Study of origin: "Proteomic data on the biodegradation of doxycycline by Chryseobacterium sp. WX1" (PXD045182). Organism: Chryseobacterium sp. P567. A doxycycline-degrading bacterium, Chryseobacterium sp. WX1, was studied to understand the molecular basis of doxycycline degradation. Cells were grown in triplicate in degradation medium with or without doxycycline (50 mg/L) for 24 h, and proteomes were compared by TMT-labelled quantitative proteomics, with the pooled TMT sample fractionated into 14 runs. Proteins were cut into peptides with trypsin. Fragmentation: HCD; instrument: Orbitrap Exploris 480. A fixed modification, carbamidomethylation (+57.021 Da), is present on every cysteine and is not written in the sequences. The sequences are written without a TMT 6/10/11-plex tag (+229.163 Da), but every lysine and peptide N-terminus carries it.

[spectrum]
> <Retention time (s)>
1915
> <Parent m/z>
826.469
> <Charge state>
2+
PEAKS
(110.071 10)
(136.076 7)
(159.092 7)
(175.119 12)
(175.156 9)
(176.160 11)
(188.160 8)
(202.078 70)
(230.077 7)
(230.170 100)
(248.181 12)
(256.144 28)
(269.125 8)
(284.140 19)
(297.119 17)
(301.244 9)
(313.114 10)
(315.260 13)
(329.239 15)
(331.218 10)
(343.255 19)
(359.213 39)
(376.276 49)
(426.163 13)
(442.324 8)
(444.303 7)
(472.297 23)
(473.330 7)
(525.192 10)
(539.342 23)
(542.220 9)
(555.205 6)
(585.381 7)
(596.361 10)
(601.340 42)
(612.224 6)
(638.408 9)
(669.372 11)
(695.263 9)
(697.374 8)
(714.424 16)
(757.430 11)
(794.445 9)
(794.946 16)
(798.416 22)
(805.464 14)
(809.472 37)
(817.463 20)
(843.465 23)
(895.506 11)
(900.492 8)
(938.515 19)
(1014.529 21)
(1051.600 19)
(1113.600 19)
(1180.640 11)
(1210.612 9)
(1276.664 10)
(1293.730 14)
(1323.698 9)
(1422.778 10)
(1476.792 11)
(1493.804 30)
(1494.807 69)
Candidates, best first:
- VIAEDGLEGYK	0.99
Modifications: only the fixed ones; Calculated mass: 1650.9234 Da; Cleavages seen: 6 of 10; Observed mass: 1650.923 Da; Order not fixed by the main ion series: A3-D5, G6-E8
Assigned peaks: {"whole tag": 230.170, "y1": 376.276, "y2": 539.342, "parent-H2O^2+": 817.463, "b9": 1113.600, "b1": 329.239, "b5": 757.430, "y6": 895.506, "b10": 1276.664, "y3": 596.361, "y9": 1210.612, "y10": 1323.698, "a1": 301.244, "b2": 442.324, "immonium Y": 136.076}